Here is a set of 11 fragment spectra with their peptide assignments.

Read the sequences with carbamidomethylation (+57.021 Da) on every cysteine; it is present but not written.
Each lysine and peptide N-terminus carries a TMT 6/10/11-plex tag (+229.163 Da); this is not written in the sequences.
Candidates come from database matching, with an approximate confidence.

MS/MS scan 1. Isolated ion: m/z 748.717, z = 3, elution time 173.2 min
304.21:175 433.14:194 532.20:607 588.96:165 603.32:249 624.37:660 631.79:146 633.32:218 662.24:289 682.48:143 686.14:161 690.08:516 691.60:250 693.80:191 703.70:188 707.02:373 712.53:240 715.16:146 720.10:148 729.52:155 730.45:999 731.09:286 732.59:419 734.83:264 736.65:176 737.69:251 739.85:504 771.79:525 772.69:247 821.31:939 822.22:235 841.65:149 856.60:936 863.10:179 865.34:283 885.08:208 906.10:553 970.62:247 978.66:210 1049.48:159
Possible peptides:
  EGQVYGETTAIYVAVEER with an M+1 precursor (90%)
Matched intensity: 51%
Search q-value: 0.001
From protein: Polymeric immunoglobulin receptor (Pigr, P15083)
Organism: Rattus norvegicus
Explained peaks:
304.21 175 y2
433.14 194 y3
532.20 607 y4
588.96 165 b9-H2O++
603.32 249 y5
624.37 660 b10-H2O++
631.79 146 none
633.32 218 b10++
662.24 289 none
682.48 143 none
686.14 161 none
690.08 516 b11++
691.60 250 none
693.80 191 none
703.70 188 none
707.02 373 none
712.53 240 none
715.16 146 none
720.10 148 none
729.52 155 none
730.45 999 none
731.09 286 none
732.59 419 none
734.83 264 none
736.65 176 none
737.69 251 none
739.85 504 none
771.79 525 b12++
772.69 247 none
821.31 939 b13++
822.22 235 none
841.65 149 none
856.60 936 b14++
863.10 179 none
865.34 283 y7
885.08 208 none
906.10 553 b15++
970.62 247 b16++
978.66 210 y8
1049.48 159 y9

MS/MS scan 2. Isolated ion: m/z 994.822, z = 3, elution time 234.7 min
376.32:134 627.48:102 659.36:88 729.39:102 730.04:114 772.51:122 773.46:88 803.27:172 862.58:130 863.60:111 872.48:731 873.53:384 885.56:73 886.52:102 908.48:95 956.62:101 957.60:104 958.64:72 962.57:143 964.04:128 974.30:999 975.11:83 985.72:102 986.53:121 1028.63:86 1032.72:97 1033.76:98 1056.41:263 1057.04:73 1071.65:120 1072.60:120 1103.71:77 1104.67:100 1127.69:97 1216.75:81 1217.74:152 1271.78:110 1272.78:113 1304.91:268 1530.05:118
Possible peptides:
  YIDSLSYTVDAFDYDLPTGQISNR (90%)
Matched intensity: 38%
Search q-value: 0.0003
From protein: Regucalcin (Rgn, Q03336)
Organism: Rattus norvegicus
Explained peaks:
376.32 134 y3
627.48 102 none
659.36 88 none
729.39 102 none
730.04 114 none
772.51 122 none
773.46 88 none
803.27 172 b12++
862.58 130 none
863.60 111 none
872.48 731 y8
873.53 384 y8 M+1
885.56 73 none
886.52 102 none
908.48 95 b6
956.62 101 y17++
957.60 104 none
958.64 72 none
962.57 143 none
964.04 128 none
974.30 999 none
975.11 83 none
985.72 102 y9
986.53 121 none
1028.63 86 none
1032.72 97 none
1033.76 98 none
1056.41 263 b16++
1057.04 73 none
1071.65 120 b7
1072.60 120 y19-H2O++
1103.71 77 none
1104.67 100 b17++
1127.69 97 none
1216.75 81 none
1217.74 152 none
1271.78 110 b9
1272.78 113 none
1304.91 268 none
1530.05 118 none

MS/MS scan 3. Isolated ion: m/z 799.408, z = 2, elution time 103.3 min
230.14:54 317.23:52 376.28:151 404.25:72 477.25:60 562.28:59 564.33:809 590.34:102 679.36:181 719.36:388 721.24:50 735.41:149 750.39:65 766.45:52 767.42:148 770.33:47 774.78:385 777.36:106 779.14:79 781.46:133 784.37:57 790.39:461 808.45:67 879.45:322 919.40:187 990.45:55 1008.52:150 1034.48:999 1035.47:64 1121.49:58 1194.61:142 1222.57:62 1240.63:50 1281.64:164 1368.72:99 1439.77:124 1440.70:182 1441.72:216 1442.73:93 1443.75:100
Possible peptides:
  SSWEAEDSTK (99%)
Matched intensity: 61%
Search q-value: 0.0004
Explained peaks:
230.14 54 none
317.23 52 b1
376.28 151 y1 or a2
404.25 72 b2
477.25 60 y2
562.28 59 a3
564.33 809 y3
590.34 102 b3
679.36 181 y4
719.36 388 b4
721.24 50 none
735.41 149 none
750.39 65 none
766.45 52 none
767.42 148 none
770.33 47 none
774.78 385 none
777.36 106 none
779.14 79 none
781.46 133 none
784.37 57 none
790.39 461 none
808.45 67 y5
879.45 322 y6
919.40 187 b6
990.45 55 y7-H2O
1008.52 150 y7
1034.48 999 b7
1035.47 64 b7 M+1
1121.49 58 b8
1194.61 142 y8
1222.57 62 b9
1240.63 50 none
1281.64 164 y9
1368.72 99 none
1439.77 124 none
1440.70 182 none
1441.72 216 none
1442.73 93 none
1443.75 100 none

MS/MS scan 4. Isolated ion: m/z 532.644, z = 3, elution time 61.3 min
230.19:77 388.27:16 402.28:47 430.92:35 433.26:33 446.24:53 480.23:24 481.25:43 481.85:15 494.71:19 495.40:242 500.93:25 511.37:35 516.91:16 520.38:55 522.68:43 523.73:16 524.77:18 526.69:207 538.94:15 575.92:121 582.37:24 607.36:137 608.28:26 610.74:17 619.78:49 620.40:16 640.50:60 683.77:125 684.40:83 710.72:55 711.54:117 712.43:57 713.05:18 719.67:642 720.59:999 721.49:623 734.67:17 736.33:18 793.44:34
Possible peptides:
  SEKGESSGK (99%)
Matched intensity: 25%
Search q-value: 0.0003
Explained peaks:
230.19 77 none
388.27 16 none
402.28 47 b3++
430.92 35 b4++
433.26 33 y2
446.24 53 b2
480.23 24 none
481.25 43 none
481.85 15 none
494.71 19 none
495.40 242 b5++
500.93 25 none
511.37 35 none
516.91 16 none
520.38 55 y3
522.68 43 none
523.73 16 none
524.77 18 none
526.69 207 precursor-H2O+++
538.94 15 none
575.92 121 y7++
582.37 24 b7++
607.36 137 y4
608.28 26 y4 M+1
610.74 17 none
619.78 49 none
620.40 16 none
640.50 60 y8++
683.77 125 none
684.40 83 none
710.72 55 none
711.54 117 none
712.43 57 none
713.05 18 none
719.67 642 none
720.59 999 none
721.49 623 none
734.67 17 none
736.33 18 none
793.44 34 y6

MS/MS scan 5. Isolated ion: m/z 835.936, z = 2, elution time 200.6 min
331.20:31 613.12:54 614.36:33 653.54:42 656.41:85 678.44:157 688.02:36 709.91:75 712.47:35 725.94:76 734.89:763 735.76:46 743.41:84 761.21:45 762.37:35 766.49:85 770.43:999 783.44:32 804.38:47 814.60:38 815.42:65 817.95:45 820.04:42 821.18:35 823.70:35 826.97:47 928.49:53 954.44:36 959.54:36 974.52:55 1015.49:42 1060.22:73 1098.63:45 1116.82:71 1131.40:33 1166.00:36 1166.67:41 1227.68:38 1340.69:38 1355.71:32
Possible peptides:
  TPDLSPEEEQLAL (90%)
Matched intensity: 13%
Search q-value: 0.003
From protein: Urocanate hydratase (Uroc1, D3ZIC2)
Organism: Rattus norvegicus
Explained peaks:
331.20 31 b1
613.12 54 none
614.36 33 none
653.54 42 none
656.41 85 b4
678.44 157 none
688.02 36 none
709.91 75 none
712.47 35 none
725.94 76 none
734.89 763 none
735.76 46 none
743.41 84 b5
761.21 45 none
762.37 35 none
766.49 85 none
770.43 999 none
783.44 32 none
804.38 47 none
814.60 38 none
815.42 65 none
817.95 45 none
820.04 42 none
821.18 35 none
823.70 35 none
826.97 47 precursor-H2O++
928.49 53 y8
954.44 36 none
959.54 36 none
974.52 55 none
1015.49 42 y9
1060.22 73 none
1098.63 45 b8
1116.82 71 none
1131.40 33 none
1166.00 36 none
1166.67 41 none
1227.68 38 b9
1340.69 38 y12
1355.71 32 b10

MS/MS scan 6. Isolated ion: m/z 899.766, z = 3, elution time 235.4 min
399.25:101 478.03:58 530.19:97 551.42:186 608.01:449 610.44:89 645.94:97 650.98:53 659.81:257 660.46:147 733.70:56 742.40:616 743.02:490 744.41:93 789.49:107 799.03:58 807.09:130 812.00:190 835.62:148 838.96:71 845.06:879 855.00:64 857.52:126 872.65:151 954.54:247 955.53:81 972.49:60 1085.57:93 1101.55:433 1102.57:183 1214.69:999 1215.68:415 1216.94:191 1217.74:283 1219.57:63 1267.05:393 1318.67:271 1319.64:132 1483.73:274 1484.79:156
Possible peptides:
  GIDDNLDEIPDGEMPQVDHLVF (90%)
Matched intensity: 53%
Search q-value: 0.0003
From protein: SEC23-interacting protein (Sec23ip, A6IA18)
Organism: Rattus norvegicus
Explained peaks:
399.25 101 none
478.03 58 y8++
530.19 97 none
551.42 186 b8++
608.01 449 y10++ or b9++
610.44 89 none
645.94 97 none
650.98 53 none
659.81 257 none
660.46 147 none
733.70 56 none
742.40 616 y13++ or b12++
743.02 490 none
744.41 93 b5
789.49 107 none
799.03 58 y14++
807.09 130 b13++
812.00 190 none
835.62 148 none
838.96 71 none
845.06 879 none
855.00 64 none
857.52 126 y7 or b6
872.65 151 b14++
954.54 247 y8
955.53 81 none
972.49 60 b7
1085.57 93 y9
1101.55 433 b8
1102.57 183 b8 M+1
1214.69 999 y10 or b9
1215.68 415 none
1216.94 191 b20++
1217.74 283 none
1219.57 63 none
1267.05 393 b21++
1318.67 271 none
1319.64 132 none
1483.73 274 y13 or b12
1484.79 156 none

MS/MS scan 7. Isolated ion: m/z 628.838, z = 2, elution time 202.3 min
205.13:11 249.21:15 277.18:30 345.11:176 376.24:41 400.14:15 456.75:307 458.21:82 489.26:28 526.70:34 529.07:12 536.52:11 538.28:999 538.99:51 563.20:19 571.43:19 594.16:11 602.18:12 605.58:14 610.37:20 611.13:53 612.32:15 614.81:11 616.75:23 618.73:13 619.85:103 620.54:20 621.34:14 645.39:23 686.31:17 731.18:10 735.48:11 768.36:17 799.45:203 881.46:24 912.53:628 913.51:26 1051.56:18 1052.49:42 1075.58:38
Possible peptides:
  NNDLILYY (98%)
Matched intensity: 38%
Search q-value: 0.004
From protein: Long-chain-fatty-acid--CoA ligase 5 (Acsl5, O88813)
Organism: Rattus norvegicus
Explained peaks:
205.13 11 none
249.21 15 none
277.18 30 none
345.11 176 y2
376.24 41 none
400.14 15 none
456.75 307 none
458.21 82 y3 or b2
489.26 28 none
526.70 34 none
529.07 12 none
536.52 11 none
538.28 999 none
538.99 51 none
563.20 19 none
571.43 19 none
594.16 11 none
602.18 12 none
605.58 14 none
610.37 20 none
611.13 53 none
612.32 15 none
614.81 11 none
616.75 23 none
618.73 13 none
619.85 103 precursor-H2O++
620.54 20 none
621.34 14 none
645.39 23 none
686.31 17 none
731.18 10 none
735.48 11 none
768.36 17 none
799.45 203 y6 or b5
881.46 24 none
912.53 628 b6
913.51 26 none
1051.56 18 none
1052.49 42 none
1075.58 38 b7

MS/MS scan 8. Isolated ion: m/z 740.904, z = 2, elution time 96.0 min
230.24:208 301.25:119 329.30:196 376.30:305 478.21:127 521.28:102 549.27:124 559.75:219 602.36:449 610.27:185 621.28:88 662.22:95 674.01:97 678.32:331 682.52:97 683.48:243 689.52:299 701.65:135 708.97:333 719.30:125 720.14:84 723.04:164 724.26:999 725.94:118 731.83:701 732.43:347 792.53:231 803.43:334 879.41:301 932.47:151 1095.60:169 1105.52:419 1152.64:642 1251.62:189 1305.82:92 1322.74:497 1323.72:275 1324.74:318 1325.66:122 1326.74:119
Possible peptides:
  VGYENSPEK (99%)
Matched intensity: 48%
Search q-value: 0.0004
From protein: medium-chain acyl-CoA ligase (Acsm1, A0A0G2K125)
Organism: Rattus norvegicus
Explained peaks:
230.24 208 none
301.25 119 a1
329.30 196 b1
376.30 305 y1
478.21 127 none
521.28 102 a3
549.27 124 b3
559.75 219 none
602.36 449 y3
610.27 185 none
621.28 88 none
662.22 95 none
674.01 97 none
678.32 331 b4
682.52 97 none
683.48 243 none
689.52 299 y4
701.65 135 none
708.97 333 none
719.30 125 none
720.14 84 none
723.04 164 none
724.26 999 none
725.94 118 none
731.83 701 precursor-H2O++
732.43 347 none
792.53 231 b5
803.43 334 y5
879.41 301 b6
932.47 151 y6
1095.60 169 y7
1105.52 419 b8
1152.64 642 y8
1251.62 189 none
1305.82 92 none
1322.74 497 none
1323.72 275 none
1324.74 318 none
1325.66 122 none
1326.74 119 none

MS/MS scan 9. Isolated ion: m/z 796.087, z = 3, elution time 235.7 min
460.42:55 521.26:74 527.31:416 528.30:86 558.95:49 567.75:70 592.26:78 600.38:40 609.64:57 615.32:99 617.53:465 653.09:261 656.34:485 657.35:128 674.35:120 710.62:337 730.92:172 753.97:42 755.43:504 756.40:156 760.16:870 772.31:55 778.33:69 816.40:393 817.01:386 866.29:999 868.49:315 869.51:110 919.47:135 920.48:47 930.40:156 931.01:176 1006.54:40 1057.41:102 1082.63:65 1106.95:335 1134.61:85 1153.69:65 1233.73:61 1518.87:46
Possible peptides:
  VVNDDFSQVADVLVED(-18.01)GVVR (85%)
  another sequence or form (15%)
Matched intensity: 82%
From protein: Dihydropyrimidinase (Dpys, Q63150)
Organism: Rattus norvegicus
Explained peaks:
460.42 55 b6++
521.26 74 none
527.31 416 y5
528.30 86 y5 M+1
558.95 49 none
567.75 70 b8++
592.26 78 none
600.38 40 none
609.64 57 none
615.32 99 none
617.53 465 b9++
653.09 261 b10++
656.34 485 y6
657.35 128 none
674.35 120 none
710.62 337 b11++
730.92 172 none
753.97 42 none
755.43 504 y7
756.40 156 y7 M+1
760.16 870 b12++
772.31 55 b5
778.33 69 none
816.40 393 b13++
817.01 386 none
866.29 999 b14++
868.49 315 y8
869.51 110 y8 M+1
919.47 135 b6
920.48 47 b6 M+1
930.40 156 b15++
931.01 176 none
1006.54 40 b7
1057.41 102 b18++
1082.63 65 y10
1106.95 335 b19++
1134.61 85 b8
1153.69 65 y11
1233.73 61 b9
1518.87 46 b12

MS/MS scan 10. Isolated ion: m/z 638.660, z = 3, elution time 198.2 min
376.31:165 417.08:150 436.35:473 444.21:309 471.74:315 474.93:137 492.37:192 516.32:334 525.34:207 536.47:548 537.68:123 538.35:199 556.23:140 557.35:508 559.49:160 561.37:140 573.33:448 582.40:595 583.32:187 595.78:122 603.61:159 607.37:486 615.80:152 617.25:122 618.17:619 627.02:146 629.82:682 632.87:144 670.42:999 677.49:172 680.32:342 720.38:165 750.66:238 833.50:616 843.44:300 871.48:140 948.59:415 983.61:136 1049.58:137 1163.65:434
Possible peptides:
  QIDTLAAEYPSVTNY (90%)
Matched intensity: 30%
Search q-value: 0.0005
From protein: Carbamoyl-phosphate synthase [ammonia], mitochondrial (Cps1, P07756)
Organism: Rattus norvegicus
Explained peaks:
376.31 165 none
417.08 150 none
436.35 473 none
444.21 309 none
471.74 315 b7++
474.93 137 none
492.37 192 none
516.32 334 none
525.34 207 none
536.47 548 b8++
537.68 123 none
538.35 199 none
556.23 140 none
557.35 508 none
559.49 160 none
561.37 140 none
573.33 448 none
582.40 595 none
583.32 187 none
595.78 122 none
603.61 159 none
607.37 486 none
615.80 152 none
617.25 122 none
618.17 619 b9++
627.02 146 none
629.82 682 none
632.87 144 precursor-H2O+++
670.42 999 b4-NH3
677.49 172 none
680.32 342 y6
720.38 165 none
750.66 238 b12-H2O++
833.50 616 none
843.44 300 y7
871.48 140 b6
948.59 415 none
983.61 136 none
1049.58 137 none
1163.65 434 none

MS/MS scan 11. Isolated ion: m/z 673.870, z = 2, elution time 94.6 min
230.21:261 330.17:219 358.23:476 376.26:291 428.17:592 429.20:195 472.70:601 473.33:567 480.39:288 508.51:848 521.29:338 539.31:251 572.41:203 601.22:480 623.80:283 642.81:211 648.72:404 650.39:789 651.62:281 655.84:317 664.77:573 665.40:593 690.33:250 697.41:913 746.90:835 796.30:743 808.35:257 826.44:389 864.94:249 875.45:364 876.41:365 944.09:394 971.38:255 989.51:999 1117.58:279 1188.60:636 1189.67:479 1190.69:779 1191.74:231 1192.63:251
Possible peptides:
  QYEGTYK (98%)
Matched intensity: 34%
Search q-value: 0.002
From protein: Glucose-6-phosphate 1-dehydrogenase (G6pdx, P05370)
Organism: Rattus norvegicus
Explained peaks:
230.21 261 none
330.17 219 a1
358.23 476 b1
376.26 291 y1
428.17 592 none
429.20 195 none
472.70 601 none
473.33 567 none
480.39 288 none
508.51 848 none
521.29 338 b2
539.31 251 y2
572.41 203 none
601.22 480 none
623.80 283 none
642.81 211 none
648.72 404 none
650.39 789 b3
651.62 281 none
655.84 317 none
664.77 573 precursor-H2O++
665.40 593 none
690.33 250 b4-NH3
697.41 913 y4
746.90 835 none
796.30 743 none
808.35 257 b5
826.44 389 y5
864.94 249 none
875.45 364 none
876.41 365 none
944.09 394 none
971.38 255 b6
989.51 999 y6
1117.58 279 none
1188.60 636 none
1189.67 479 none
1190.69 779 none
1191.74 231 none
1192.63 251 none

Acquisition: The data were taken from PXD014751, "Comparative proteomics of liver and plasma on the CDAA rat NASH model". This sample is of Rattus norvegicus origin. Experimental condition: strain: Han Wistar (RjHan:WI); time: 12 weeks on diet; diet: CDAA and CSAA animals mixed in one TMT plex. Proteins were digested with trypsin. The mass spectrometer used was Orbitrap Fusion Lumos, with CID as the fragmentation method. Fragment m/z values are accurate only to about 0.5.